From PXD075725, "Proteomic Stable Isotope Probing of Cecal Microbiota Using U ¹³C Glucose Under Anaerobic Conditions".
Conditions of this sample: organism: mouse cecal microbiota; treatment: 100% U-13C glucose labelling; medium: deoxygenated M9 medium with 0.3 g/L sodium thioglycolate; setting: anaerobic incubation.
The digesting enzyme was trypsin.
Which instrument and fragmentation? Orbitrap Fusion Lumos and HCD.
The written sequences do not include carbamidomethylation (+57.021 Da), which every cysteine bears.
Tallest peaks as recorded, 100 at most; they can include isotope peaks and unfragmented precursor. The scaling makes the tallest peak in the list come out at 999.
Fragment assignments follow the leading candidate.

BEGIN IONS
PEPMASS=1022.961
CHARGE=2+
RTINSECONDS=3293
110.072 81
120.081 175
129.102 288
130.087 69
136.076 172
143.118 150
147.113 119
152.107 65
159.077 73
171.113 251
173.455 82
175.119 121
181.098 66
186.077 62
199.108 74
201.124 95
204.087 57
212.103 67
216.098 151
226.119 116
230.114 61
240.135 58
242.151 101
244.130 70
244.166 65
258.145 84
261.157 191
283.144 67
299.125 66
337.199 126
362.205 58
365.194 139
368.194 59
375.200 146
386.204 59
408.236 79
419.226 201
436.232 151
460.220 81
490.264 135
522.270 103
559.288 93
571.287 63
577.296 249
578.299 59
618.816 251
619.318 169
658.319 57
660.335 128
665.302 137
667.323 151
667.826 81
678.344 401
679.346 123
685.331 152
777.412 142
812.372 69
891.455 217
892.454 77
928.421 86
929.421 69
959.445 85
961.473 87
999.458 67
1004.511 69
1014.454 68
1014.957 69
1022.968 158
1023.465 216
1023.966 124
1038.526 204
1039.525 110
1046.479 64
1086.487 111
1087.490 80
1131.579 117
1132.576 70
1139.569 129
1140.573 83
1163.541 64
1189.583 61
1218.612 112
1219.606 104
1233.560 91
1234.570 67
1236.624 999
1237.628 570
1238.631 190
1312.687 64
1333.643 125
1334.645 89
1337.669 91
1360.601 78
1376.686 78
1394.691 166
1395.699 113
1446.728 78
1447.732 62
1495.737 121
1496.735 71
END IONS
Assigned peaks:
  147.11 y1 +K
  261.16 y2 +N
  375.20 y3 +N
  522.27 y4 +F
  685.33 y5 +Y
  928.42 y8 +GAD
  999.46 y9 +A
  1086.49 y10 +S
  1233.56 y11 +F
  171.11 b2 +IG
  365.19 b4 +GH
  436.23 b5 +A
  665.30 b7 +ND
  812.37 b8 +F
  959.45 b9 +F
  1046.48 b10 +S
  1360.60 b14
  129.10 y1-H2O
  130.09 y1-NH3
  244.13 y2-NH3
  143.12 a2
  337.20 a4
  408.24 a5
  1014.45 precursor-NH3^2
  1022.97 precursor^2
  216.10 int. SAG
  110.07 immonium H
  120.08 immonium F
  136.08 immonium Y
  929.42 y8 isotope
  1014.96 precursor-NH3^2 isotope
  1023.47 precursor^2 isotope
  1023.97 precursor^2 2nd isotope
  1087.49 y10 isotope
  1234.57 y11 isotope
Potential peptides:
  IGGHANDFFSAGADYFNNK (confidence 0.99)
Formula: C92H125N25O29
Calculated mass: 2043.9075 Da
Explained intensity: 34%
Bond coverage: 13 of 18
Neutral mass: 2043.907 Da
Residues the ladder does not order: I1-G2, G3-H4, N6-D7, G12-D14